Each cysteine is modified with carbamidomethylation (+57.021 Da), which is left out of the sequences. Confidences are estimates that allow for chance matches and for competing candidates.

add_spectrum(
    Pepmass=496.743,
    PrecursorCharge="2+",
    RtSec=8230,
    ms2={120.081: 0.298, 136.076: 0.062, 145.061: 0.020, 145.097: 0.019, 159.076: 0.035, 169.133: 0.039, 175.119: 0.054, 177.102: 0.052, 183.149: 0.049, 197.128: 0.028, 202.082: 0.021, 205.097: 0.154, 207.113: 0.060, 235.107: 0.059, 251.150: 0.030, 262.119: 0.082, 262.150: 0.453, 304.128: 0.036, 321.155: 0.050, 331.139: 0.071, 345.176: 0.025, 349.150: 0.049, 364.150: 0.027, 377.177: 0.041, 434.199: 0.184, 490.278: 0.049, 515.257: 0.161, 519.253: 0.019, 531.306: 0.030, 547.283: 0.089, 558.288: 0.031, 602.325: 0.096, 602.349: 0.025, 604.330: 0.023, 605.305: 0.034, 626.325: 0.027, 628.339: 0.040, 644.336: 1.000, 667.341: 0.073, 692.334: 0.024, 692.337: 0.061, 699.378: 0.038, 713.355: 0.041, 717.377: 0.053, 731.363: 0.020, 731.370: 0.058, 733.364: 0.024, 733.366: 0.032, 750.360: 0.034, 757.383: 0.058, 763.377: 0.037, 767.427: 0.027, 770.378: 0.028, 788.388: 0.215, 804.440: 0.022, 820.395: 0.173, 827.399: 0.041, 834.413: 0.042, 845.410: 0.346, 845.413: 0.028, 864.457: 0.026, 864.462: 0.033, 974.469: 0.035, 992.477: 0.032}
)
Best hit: FGGSPIGN[Deamidated]SR
Confidence: 99%
Alternatives: none found
Cleavages seen: 9 of 9
Protein's organism: Schaalia odontolytica
Ion assignments:
y6+: 644.336
y2+: 262.150
y9+: 845.410
immonium F: 120.081
y8+: 788.388
y4+: 434.199
b2+: 205.097
y5+: 547.283
b3+: 262.119
b4-H2O+: 331.139
y7+: 731.370
y1+: 175.119
a2+: 177.102
a4+: 321.155
b4+: 349.150
y3+: 377.177
y9-H2O+: 827.399
y7-H2O+: 713.355
p+: 992.477
y8-H2O+: 770.378
y6-H2O+: 626.325
int. GGS: 202.082
int. GS: 145.061

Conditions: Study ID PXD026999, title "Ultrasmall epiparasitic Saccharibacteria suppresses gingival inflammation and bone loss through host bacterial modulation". The sample originates from Schaalia odontolytica. Recorded for this sample: material: cell wall; medium: brain heart infusion (BHI) broth; time: 24 h growth; extract: mutanolysin-released cell wall proteins. Proteolytic enzyme: trypsin. Instrument used: Orbitrap Fusion.